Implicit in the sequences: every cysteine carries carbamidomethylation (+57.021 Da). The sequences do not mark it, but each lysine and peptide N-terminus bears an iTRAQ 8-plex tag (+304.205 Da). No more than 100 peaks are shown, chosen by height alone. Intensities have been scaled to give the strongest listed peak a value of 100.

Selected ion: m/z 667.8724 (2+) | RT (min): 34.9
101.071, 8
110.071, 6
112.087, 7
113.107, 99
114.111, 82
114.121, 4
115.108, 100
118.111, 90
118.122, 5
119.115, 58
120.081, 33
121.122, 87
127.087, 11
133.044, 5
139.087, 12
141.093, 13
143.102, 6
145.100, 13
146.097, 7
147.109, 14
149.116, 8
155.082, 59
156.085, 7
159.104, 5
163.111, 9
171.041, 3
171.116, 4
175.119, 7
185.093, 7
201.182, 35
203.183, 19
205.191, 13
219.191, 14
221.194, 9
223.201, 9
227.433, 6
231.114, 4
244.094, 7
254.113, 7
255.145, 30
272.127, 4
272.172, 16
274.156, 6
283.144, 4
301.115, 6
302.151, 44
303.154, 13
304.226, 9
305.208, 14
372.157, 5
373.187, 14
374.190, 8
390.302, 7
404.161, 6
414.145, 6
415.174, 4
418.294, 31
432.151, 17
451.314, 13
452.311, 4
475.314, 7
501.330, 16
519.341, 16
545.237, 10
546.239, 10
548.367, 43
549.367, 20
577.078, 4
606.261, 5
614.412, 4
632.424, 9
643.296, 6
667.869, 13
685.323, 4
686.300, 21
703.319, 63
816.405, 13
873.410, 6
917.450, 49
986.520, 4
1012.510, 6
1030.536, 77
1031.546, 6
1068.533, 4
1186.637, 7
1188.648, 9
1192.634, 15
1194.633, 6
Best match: LTIPSSCPR
Confidence in the match: 99%
Modifications: only the fixed ones
Formula: C50[13C]7H99N16[15N]O17S
Precursor mass error: -2.1 ppm
Order taken from the database: S5-C7
Matched peaks: 112.087 = immonium R-NH3; 113.107 = tag reporter; 114.111 = tag reporter; 114.121 = tag reporter; 115.108 = tag reporter; 118.111 = tag reporter; 118.122 = tag reporter; 119.115 = tag reporter; 121.122 = tag reporter; 133.044 = immonium C(cam); 175.119 = y1; 255.145 = y2-NH3; 272.172 = y2; 390.302 = a1; 415.174 = y3-NH3; 418.294 = b1; 501.330 = b2-H2O; 519.341 = b2; 606.261 = y5; 614.412 = b3-H2O; 632.424 = b3; 667.869 = precursor++; 686.300 = y6-NH3; 703.319 = y6; 816.405 = y7; 917.450 = y8

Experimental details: The sample derives from Capra hircus. Sample conditions: strain: Anhui white goat; material: ovary; itraq mix: prepubertal and pubertal ovaries. Enzyme: trypsin. Acquired on Q Exactive HF.